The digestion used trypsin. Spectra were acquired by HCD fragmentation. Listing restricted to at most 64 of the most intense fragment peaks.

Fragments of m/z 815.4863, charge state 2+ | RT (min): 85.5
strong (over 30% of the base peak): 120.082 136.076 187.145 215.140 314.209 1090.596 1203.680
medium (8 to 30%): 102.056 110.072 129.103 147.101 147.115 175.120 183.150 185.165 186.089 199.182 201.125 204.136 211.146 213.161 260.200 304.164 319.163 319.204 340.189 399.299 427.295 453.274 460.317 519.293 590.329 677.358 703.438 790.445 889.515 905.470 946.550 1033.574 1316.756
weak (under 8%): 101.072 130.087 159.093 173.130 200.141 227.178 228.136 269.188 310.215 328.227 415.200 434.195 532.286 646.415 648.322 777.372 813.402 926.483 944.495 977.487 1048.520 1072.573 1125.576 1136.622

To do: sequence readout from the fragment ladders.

The precursor, m/z 815.4863 with charge state 2+, has neutral mass 1628.958 Da.

The y ions, taken from the C-terminus, build up from water plus a proton (19.018):
y1 147.115: +128.097 = K
y2 260.200: +113.085 = L/I
y4 460.317: +200.117 = a gap that could be L/I + S, or T + V
y? 646.415: +186.098 = a gap that could be W, or S + V
y? 703.438: +57.023 = G
y? 889.515: +186.077 = W
y? 946.550: +57.035 = G
y? 1033.574: +87.024 = S
y? 1090.596: +57.022 = G
y? 1203.680: +113.084 = L/I
y? 1316.756: +113.076 = L/I
Difference between MH+ and the last y ion: 313.21 = a gap, not read here

We read the b series from the N-terminus, starting from a proton (1.007):
b2 215.140: +214.133 = a gap that could be L/I + T
b3 314.209: +99.069 = V
b4 427.295: +113.086 = L/I

That gives {214.133}VLLGSGWG{186.098}{200.117}LK; these steps do not settle the rest. Mass does not tell L from I, so L stands for either.

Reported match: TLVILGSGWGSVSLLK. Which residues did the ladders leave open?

The gap of 214.133 is TL, calculated 214.132.
The gap of 186.098 is SV, calculated 186.100.
The gap of 200.117 is SL, calculated 200.116.
Calculated mass 1628.950 Da; observed 1628.958 Da.

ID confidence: confident, 99%
Annotation: 129.103 (y1-H2O+); 130.087 (y1-NH3+); 147.115 (y1+); 159.093 (Imm-W); 173.130 (SL-CO internal); 185.165 (LV-CO internal); 187.145 (a2+); 199.182 (IL-CO internal); 201.125 (SL internal); 213.161 (LV internal); 215.140 (b2+); 227.178 (IL internal); 260.200 (y2+); 314.209 (b3+); 399.299 (a4+); 427.295 (b4+); 460.317 (y4+); 646.415 (y6+); 703.438 (y7+); 889.515 (y8+); 946.550 (y9+); 1033.574 (y10+); 1072.573 (y11-H2O+); 1090.596 (y11+); 1203.680 (y12+); 1316.756 (y13+)